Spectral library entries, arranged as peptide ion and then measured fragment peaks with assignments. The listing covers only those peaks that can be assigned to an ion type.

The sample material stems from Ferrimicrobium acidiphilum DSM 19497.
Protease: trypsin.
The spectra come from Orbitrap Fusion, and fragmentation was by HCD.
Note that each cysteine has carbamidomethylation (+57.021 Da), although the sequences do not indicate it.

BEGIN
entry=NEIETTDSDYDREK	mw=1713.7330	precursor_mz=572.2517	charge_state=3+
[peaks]
216.0970|258 a2+;
226.0815|142 b2-H2O+;
243.1351|110 int(EI);
244.0933|331 b2+;
357.1779|145 b3+;
456.7050|103 y7++;
564.7454|215 y9++;
615.2708|545 y10++;
670.7850|500 y11-H2O++;
679.7907|999 y11++;
736.3342|833 y12++;
800.8550|121 y13++;
801.3601|137 y13++ iso1;
912.4097|170 y7+;
1027.4441|185 y8+;
1128.4801|240 y9+;
1229.5253|172 y10+
END
Confidence: high, 99%

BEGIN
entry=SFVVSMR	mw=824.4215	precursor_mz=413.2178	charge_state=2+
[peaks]
207.1130|863 a2+;
235.1079|286 b2+;
393.1954|156 y3+;
492.2628|485 y4+;
591.3318|999 y5+
END
Confidence: high, 98%

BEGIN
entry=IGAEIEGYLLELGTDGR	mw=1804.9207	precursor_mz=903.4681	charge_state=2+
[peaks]
232.1416|91 y2+;
258.1082|84 int(GAE);
343.1976|81 a4+;
353.1827|61 b4-H2O+;
371.1931|314 b4+;
456.2805|141 a5+;
484.2793|172 b5+;
505.2389|231 y5+;
613.3194|112 b6+;
618.3228|197 y6+;
747.3658|326 y7+;
805.4099|82 a8+;
815.3972|58 b8-H2O+;
833.4031|133 b8+;
860.4495|466 y8+;
894.4622|126 parent-H2O++;
946.4912|114 b9+;
973.5325|488 y9+;
1059.5739|56 b10+;
1136.5928|238 y10+;
1193.6168|999 y11+;
1322.6608|926 y12+;
1435.7457|312 y13+
END
Confidence: high, 99%